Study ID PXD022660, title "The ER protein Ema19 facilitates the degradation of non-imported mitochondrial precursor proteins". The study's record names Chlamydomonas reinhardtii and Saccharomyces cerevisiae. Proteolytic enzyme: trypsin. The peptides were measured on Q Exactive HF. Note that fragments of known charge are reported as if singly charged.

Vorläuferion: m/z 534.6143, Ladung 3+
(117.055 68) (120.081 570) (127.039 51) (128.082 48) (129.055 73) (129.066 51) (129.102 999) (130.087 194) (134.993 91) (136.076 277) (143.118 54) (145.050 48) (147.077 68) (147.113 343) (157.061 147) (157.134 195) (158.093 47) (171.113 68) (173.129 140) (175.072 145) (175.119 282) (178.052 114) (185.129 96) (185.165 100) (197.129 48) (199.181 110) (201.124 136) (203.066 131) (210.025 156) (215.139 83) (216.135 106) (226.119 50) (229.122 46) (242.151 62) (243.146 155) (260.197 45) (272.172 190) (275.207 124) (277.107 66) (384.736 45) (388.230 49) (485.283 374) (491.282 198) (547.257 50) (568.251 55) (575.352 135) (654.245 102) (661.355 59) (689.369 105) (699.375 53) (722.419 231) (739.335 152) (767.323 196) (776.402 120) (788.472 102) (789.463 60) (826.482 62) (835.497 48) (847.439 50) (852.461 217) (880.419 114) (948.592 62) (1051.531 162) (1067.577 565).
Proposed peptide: SDEGHQLLFNSVKK
Probability correct: 99%
Modified residues: none
Monoisotopic mass: 1600.8209 Da
Explained intensity: 39%
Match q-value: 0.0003
From protein: Coatomer subunit zeta (RET3, P53600)
Neutral mass: 1600.821 Da
Order not shown by the fragments: S1-D2, E3-Q6, N10-V12
Peak assignments: [(129.102, "y1-H2O"), (120.081, "imm. F"), (147.113, "y1"), (722.419, "y6"), (767.323, "b7"), (130.087, "y1-NH3"), (739.335, "a7"), (175.072, "a2"), (575.352, "y5"), (203.066, "b2"), (275.207, "y2"), (880.419, "b8"), (654.245, "b6"), (948.592, "y8"), (835.497, "y7")]